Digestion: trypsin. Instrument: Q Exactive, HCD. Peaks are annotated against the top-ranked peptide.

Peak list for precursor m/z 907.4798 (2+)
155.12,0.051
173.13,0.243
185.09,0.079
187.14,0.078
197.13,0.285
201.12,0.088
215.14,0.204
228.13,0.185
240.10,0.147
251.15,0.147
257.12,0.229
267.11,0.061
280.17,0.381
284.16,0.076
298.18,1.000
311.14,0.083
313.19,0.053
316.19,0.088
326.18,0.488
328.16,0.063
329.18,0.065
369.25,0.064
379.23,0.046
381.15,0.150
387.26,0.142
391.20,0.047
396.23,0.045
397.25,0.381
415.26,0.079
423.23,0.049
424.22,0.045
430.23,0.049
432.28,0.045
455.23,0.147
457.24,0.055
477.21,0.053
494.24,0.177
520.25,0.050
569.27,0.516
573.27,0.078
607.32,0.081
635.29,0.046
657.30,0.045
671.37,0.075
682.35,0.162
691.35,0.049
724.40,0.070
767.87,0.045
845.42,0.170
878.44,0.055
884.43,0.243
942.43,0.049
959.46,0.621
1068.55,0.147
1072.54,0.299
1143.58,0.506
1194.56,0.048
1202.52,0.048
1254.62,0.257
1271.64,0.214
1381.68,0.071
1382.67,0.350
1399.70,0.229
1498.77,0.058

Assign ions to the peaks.
298.18: b3-H2O
959.46: y8
569.27: y5
1143.58: y10
326.18: y3
397.25: b4-H2O
1382.67: y12-NH3
1072.54: y9
197.13: b2-H2O
1254.62: y11-NH3
173.13: internal TV-CO
1399.70: y12
257.12: internal QQ
1271.64: y11
215.14: b2
228.13: internal VQ
494.24: internal INEH
845.42: y7
682.35: y6
381.15: internal NEH
251.15: internal HL
455.23: y4
387.26: a4
201.12: internal TV
316.19: b3
415.26: b4
187.14: a2
671.37: b6
1381.68: y12-H2O
724.40: b7-H2O
329.18: internal TVQ
328.16: internal QQA
267.11: internal EH
1498.77: y13
457.24: internal TVQQ
313.19: internal QAI
691.35: y12-H2O++
942.43: y8-NH3
430.23: internal TTVQ
391.20: internal INY

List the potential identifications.
ITTVQQAINYINEHLG
How sure: 0.99

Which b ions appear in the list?
b2, b3, b4 and b6.

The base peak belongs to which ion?
That peak, m/z 298.18, is b3-H2O: the first 3 residues (ITT), charge 1+ after loss of water.

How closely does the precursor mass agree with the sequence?
Computed m/z 907.4758, giving +4.4 ppm error.